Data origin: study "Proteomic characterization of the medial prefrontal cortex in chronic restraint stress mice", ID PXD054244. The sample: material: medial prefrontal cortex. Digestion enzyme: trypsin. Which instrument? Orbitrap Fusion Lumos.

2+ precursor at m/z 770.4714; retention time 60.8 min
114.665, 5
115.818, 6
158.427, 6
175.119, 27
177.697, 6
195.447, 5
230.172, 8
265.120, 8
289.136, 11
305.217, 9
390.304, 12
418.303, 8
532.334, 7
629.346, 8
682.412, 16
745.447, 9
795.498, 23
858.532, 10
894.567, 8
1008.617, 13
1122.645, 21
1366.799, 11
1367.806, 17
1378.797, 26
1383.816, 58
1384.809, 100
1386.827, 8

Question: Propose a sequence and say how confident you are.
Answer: (+304.21)-LTYLVNLLMR [0.99]

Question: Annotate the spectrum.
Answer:
175.12	y1
532.33	y4
745.45	y6
858.53	y7
1122.65	y9
418.30	b1
682.41	b3
795.50	b4
894.57	b5
1008.62	b6
289.14	y2-NH3
629.35	y5-NH3
390.30	a1
305.22	cleaved tag

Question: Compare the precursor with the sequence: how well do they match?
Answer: By calculation the m/z is 770.4662, which means an error of +6.7 ppm.